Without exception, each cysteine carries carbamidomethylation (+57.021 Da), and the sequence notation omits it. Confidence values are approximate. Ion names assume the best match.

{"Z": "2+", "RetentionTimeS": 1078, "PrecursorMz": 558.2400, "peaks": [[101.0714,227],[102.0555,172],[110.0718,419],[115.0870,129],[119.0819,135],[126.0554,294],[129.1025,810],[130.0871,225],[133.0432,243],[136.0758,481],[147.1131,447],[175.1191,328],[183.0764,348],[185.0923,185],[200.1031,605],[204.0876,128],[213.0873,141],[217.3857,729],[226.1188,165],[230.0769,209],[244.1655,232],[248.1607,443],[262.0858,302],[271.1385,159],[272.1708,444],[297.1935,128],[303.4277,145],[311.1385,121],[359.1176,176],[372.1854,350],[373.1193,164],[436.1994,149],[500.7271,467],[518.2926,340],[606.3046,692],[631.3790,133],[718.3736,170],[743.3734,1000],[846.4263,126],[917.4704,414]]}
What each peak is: 175.1191 [y1]; 436.1994 [y3]; 606.3046 [y5]; 372.1854 [y6^2]; 500.7271 [y8^2]; 213.0873 [b2]; 373.1193 [b3]; 185.0923 [a2]; 110.0718 [immonium H]; 133.0432 [immonium C(cam)]
Match: DPCHGITCR
Conf.: 0.99
Next best: none
Modified residues: only the fixed ones
Elemental formula: C43H70N16O15S2
Calculated monoisotopic mass: 1114.4648 Da
Matched intensity: 25%
Bond coverage: 6 of 8
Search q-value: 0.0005
Protein match: Mucin-2 (Fcgbp, E9Q9C6)
Protein positions: 1223-1231
Species: Mus musculus
Residues the ladder does not order: G5-I6, T7-C8

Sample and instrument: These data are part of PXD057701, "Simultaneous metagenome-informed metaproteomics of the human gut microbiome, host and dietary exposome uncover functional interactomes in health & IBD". The study's record names Homo sapiens and Mus musculus. The peptides result from digestion with trypsin. Dissociation method: HCD.